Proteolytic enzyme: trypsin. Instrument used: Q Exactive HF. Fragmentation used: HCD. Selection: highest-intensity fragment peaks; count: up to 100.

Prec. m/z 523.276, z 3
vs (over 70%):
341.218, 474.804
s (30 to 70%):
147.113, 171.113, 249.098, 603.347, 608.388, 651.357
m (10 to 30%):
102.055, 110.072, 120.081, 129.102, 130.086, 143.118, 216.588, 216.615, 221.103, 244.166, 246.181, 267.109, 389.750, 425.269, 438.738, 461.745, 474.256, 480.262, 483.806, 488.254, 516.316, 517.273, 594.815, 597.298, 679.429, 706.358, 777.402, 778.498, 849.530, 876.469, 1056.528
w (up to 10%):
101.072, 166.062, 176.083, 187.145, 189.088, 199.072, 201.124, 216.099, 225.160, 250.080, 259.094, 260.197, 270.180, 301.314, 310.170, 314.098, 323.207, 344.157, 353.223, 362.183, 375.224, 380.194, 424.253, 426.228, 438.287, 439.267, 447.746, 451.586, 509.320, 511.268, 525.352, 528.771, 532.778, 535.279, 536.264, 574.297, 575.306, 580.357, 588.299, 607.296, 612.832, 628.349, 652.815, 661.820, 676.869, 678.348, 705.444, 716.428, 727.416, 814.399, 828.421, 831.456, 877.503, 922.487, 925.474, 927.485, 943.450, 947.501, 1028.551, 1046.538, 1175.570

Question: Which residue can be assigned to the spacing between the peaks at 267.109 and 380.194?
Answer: The gap comes to 113.085. The residue that fits is leucine or isoleucine (L/I), residue mass 113.084.

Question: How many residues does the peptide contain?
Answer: Number of residues: 13.

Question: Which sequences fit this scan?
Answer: EHLTRLQDAEEVK
Confidence in the match: 99%
Lower-ranked matches: none found

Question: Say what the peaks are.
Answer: 147.11 is y1; 246.18 is y2; 375.22 is y3; 575.31 is y5; 594.82 is y10^2; 651.36 is y11^2; 480.26 is y12^3; 267.11 is b2; 380.19 is b3; 532.78 is b9^2; 597.30 is b10^2; 661.82 is b11^2; 129.10 is y1-H2O; 130.09 is y1-NH3; 249.10 is b2-H2O; 362.18 is b3-H2O; 310.17 is b5-H2O^2; 488.25 is b8-H2O^2; 1046.54 is b9-H2O; 588.30 is b10-H2O^2; 652.82 is b11-H2O^2; 102.06 is a1; 517.27 is parent-H2O^3; 101.07 is imm(Q); 110.07 is imm(H)